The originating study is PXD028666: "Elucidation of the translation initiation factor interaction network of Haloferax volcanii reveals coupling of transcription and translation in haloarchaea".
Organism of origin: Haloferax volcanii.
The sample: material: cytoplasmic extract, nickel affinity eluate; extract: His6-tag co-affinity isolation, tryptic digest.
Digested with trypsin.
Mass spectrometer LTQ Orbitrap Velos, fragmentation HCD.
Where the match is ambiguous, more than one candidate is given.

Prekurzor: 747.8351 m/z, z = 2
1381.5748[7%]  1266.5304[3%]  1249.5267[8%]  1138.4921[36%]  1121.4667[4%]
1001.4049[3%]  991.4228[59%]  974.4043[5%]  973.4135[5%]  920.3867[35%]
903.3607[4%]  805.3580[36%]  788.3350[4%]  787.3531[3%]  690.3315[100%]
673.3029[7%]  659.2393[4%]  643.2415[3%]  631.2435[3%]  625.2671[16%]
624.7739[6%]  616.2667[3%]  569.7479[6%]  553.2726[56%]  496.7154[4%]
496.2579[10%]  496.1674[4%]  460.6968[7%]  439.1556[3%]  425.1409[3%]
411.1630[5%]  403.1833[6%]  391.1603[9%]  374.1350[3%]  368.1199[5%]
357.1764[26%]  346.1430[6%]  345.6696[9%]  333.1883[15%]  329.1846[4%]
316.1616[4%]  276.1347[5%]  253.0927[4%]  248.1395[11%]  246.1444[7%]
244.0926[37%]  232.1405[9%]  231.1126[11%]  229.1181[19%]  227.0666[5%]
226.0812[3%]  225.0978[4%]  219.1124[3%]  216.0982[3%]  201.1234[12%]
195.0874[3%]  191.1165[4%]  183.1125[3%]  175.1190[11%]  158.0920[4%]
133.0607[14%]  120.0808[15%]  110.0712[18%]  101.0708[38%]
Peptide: IDQFADDHGYTGR, 99%
Modified residues: none
Elemental formula: C64H91N19O23
Precursor error: +1.4 ppm
Cleavages seen: 11 of 12
Protein's organism: Haloferax volcanii
Observed mass: 1493.656 Da
Fragment assignments:
- immonium Q, 101.07
- immonium H, 110.07
- immonium F, 120.08
- y_1-NH3+, 158.09
- y_1+, 175.12
- internal-FA-CO, 191.12
- internal-HG, 195.09
- a_2+, 201.12
- internal-DQ-CO, 216.10
- internal-FA, 219.11
- internal-DH-CO, 225.10
- b_2+, 229.12
- y_2+, 232.14
- internal-DQ, 244.09
- internal-QF-CO, 248.14
- internal-DH, 253.09
- internal-QF, 276.13
- y_3-NH3+, 316.16
- a_3+, 329.18
- y_3+, 333.19
- y_6++, 345.67
- b_3+, 357.18
- internal-DDH, 368.12
- internal-DQF, 391.16
- y_7++, 403.18
- internal-DDHG, 425.14
- internal-ADDH, 439.16
- y_8++, 460.70
- y_5+, 553.27
- y_10++, 569.75
- y_11-H2O++, 624.77
- y_11-NH3++, 625.27
- y_6-NH3+, 673.30
- y_6+, 690.33
- y_7-H2O+, 787.35
- y_7-NH3+, 788.34
- y_7+, 805.36
- y_8-NH3+, 903.36
- y_8+, 920.39
- y_9-H2O+, 973.41
- y_9-NH3+, 974.40
- y_9+, 991.42
- y_10-NH3+, 1121.47
- y_10+, 1138.49
- y_11-NH3+, 1249.53
- y_12+, 1381.57